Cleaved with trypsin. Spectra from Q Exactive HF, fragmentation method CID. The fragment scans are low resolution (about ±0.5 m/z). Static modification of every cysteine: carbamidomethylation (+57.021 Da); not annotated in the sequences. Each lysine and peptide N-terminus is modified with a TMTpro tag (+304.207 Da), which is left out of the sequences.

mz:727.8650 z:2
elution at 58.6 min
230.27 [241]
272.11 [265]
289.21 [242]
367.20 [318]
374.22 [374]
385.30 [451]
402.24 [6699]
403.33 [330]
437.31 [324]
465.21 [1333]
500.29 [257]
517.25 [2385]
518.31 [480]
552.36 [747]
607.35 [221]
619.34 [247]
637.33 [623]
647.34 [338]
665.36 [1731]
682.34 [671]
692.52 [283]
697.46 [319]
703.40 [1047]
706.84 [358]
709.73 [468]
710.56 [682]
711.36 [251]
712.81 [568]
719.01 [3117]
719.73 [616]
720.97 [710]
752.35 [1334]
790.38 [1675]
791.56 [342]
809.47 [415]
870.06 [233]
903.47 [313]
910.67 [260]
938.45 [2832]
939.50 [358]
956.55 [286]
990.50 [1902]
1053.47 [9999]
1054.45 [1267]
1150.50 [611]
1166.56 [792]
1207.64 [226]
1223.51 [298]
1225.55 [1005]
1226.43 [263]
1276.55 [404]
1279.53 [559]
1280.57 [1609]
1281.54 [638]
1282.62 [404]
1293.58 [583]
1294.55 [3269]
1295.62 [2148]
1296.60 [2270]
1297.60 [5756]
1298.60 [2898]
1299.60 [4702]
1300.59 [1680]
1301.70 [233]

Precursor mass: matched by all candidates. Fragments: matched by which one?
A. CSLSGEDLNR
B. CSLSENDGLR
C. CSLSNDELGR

A: CSLSGEDLNR.

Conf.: confident, 99%
Fragment ions: 272.11 [y2-NH3], 289.21 [y2], 385.30 [y3-NH3], 402.24 [y3], 403.33 [y3 iso1], 437.31 [a1], 465.21 [b1], 500.29 [y4-NH3], 517.25 [y4], 518.31 [y4 iso1], 552.36 [b2], 637.33 [a3], 647.34 [b3-H2O], 665.36 [b3], 703.40 [y6], 719.01 [parent-H2O²⁺], 752.35 [b4], 790.38 [y7], 791.56 [y7 iso1], 809.47 [b5], 903.47 [y8], 938.45 [b6], 939.50 [b6 iso1], 990.50 [y9], 1053.47 [b7], 1054.45 [b7 iso1], 1166.56 [b8], 1280.57 [b9], 1281.54 [b9 iso1]